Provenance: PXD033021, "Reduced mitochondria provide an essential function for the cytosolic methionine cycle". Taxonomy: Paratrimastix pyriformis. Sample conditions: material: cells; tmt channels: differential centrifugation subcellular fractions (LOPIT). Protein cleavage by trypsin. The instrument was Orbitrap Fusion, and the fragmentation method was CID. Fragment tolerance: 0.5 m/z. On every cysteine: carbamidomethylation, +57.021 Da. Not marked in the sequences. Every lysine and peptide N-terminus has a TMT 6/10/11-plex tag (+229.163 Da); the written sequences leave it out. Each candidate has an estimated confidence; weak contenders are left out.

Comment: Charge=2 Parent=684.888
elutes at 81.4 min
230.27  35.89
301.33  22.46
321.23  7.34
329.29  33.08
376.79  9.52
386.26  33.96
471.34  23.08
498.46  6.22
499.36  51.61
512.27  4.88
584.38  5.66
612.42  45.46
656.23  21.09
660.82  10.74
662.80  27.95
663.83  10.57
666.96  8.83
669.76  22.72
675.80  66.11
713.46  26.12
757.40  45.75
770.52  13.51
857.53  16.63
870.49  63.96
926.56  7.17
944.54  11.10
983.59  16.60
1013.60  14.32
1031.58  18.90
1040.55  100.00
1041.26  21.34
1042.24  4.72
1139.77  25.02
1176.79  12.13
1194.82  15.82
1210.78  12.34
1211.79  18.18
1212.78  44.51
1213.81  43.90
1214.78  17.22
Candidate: VGIITGSSSYR
Certainty: confident, 99%
Also possible: nothing close
Chemical formula: C57[13C]4H102N15[15N]O19 | Calculated monoisotopic mass: 1367.7612 Da | Backbone bonds with an ion: 9 of 10 | Source protein: Long-chain primary alcohol dehydrogenase AdhA (PAPYR_3614, A0ABQ8UM26) | Residues: 59-69 | Species: Paratrimastix pyriformis | Observed mass: 1367.761 Da | Residues the ladder does not order: Y10-R11
Annotated peaks: 301.33 a(1) | 321.23 y(2)-NH3 | 329.29 b(1) | 386.26 b(2) | 471.34 a(3) | 499.36 b(3) | 512.27 y(4) | 584.38 a(4) | 612.42 b(4) | 656.23 y(6) | 675.80 prec-H2O(2+) | 713.46 b(5) | 757.40 y(7) | 770.52 b(6) | 857.53 b(7) | 870.49 y(8) | 926.56 b(8)-H2O | 944.54 b(8) | 983.59 y(9) | 1013.60 b(9)-H2O | 1031.58 b(9) | 1040.55 y(10)